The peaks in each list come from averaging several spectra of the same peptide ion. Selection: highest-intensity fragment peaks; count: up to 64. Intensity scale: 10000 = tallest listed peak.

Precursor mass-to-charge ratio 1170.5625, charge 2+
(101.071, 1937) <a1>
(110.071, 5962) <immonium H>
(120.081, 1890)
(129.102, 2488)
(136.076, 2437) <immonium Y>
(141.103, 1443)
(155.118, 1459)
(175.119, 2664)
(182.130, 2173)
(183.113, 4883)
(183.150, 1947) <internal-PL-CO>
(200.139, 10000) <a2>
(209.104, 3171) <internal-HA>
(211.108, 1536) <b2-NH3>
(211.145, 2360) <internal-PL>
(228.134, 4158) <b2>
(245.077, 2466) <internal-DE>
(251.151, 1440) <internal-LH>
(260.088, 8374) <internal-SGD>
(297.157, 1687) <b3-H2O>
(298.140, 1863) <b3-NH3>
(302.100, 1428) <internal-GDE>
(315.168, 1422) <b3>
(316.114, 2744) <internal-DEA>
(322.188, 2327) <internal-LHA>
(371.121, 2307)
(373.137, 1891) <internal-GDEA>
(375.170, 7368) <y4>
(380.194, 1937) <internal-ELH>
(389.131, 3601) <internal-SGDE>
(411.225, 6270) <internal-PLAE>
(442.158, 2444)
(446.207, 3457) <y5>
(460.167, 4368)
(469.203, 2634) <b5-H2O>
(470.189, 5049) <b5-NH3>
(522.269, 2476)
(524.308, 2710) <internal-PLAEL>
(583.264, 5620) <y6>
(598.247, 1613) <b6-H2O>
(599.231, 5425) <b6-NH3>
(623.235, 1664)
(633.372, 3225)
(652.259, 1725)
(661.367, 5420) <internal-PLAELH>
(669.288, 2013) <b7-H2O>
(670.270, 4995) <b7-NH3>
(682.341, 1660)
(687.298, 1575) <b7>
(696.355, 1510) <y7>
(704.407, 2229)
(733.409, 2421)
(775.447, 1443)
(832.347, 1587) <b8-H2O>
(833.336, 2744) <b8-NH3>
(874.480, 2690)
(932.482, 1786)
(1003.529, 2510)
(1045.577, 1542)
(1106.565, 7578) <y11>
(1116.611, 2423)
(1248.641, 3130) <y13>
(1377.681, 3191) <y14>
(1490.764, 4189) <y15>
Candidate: QVSGDEAYLEAAPLAELHAPAGM
Match confidence: very high, 99%
Modified residues: none; Calculated mass: 2339.1104 Da; Backbone bonds with an ion: 11 of 22; Source protein: Outer membrane protein assembly factor BamC (bamC, P0A903); Protein positions: 34-56; Organism: Escherichia coli

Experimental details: The origin of the sample is Escherichia coli. Precursor fragmentation: HCD.